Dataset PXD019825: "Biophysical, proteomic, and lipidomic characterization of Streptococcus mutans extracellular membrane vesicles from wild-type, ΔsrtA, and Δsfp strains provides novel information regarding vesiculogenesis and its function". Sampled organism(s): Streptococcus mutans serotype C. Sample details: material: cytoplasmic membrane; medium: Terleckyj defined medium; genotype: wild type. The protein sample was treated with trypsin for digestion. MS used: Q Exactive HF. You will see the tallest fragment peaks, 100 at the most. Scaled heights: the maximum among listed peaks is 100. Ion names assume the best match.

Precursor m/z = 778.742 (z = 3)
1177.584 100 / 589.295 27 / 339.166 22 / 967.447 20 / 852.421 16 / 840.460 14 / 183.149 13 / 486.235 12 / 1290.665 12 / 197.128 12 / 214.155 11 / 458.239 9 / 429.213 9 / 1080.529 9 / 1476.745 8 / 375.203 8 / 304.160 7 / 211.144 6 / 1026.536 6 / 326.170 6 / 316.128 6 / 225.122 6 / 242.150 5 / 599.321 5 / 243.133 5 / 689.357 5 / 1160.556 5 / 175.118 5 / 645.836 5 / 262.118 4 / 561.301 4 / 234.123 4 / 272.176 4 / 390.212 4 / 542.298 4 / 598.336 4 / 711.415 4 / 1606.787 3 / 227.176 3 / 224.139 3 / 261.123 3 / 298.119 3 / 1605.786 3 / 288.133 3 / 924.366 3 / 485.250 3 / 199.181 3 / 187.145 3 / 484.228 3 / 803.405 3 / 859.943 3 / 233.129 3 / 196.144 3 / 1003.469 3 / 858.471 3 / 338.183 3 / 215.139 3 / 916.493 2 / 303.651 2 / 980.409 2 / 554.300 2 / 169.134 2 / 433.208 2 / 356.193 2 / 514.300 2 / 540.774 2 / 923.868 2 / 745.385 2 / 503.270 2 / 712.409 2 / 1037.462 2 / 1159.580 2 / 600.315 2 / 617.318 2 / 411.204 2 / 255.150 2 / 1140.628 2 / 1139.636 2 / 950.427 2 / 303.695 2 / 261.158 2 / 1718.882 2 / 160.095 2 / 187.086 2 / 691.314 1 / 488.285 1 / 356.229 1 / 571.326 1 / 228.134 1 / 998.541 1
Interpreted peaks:
  175.12 y1 +R
  304.16 y2 +E
  433.21 y3 +E
  561.30 y4 +K
  689.36 y5 +Q
  852.42 y6 +Y
  967.45 y7 +D
  484.23 y7++
  1080.53 y8 +I
  540.77 y8++
  1177.58 y9 +P
  589.30 y9++
  1290.67 y10 +L
  645.84 y10++
  1476.75 y11 +W
  1605.79 y12 +E
  803.41 y12++
  1718.88 y13 +L
  859.94 y13++
  916.49 y14++ +L
  242.15 b2 +QL
  356.19 b3 +N
  858.47 b7
  950.43 y7-NH3
  1159.58 y9-H2O
  1160.56 y9-NH3
  224.14 b2-H2O
  225.12 b2-NH3
  338.18 b3-H2O
  339.17 b3-NH3
  485.25 b4-H2O
  486.24 b4-NH3
  598.34 b5-H2O
  599.32 b5-NH3
  711.42 b6-H2O
  712.41 b6-NH3
  840.46 b7-H2O
  1026.54 b8-H2O
  1139.64 b9-H2O
  214.16 a2
  183.15 internal-LP-CO
  199.18 internal-LL-CO
  211.14 internal-LP
  215.14 internal-LE-CO
  227.18 internal-LL
  228.13 internal-LN
  234.12 internal-NF-CO
  243.13 internal-LE
  261.16 internal-FL
  262.12 internal-NF
  288.13 internal-EW-CO
  298.12 internal-EW-H2O
  316.13 internal-EW
  326.17 internal-PID
  375.20 internal-LNF
  411.20 internal-LEW-H2O
  429.21 internal-LEW
  488.29 internal-LNFL
  542.30 internal-LLEW
  745.39 internal-PIDYQK
  1606.79 y12 13C
Proposed peptide: QLNFLLEWLPIDYQKEER (confidence 0.99)
Modifications: none
Chemical formula: C109H164N26O31
Theoretical neutral mass: 2333.2056 Da
Source protein: Esterase family protein (IGS65_001445, A0AAX1K348)
Precursor neutral mass: 2333.204 Da
Order not shown by the fragments: Q1-L2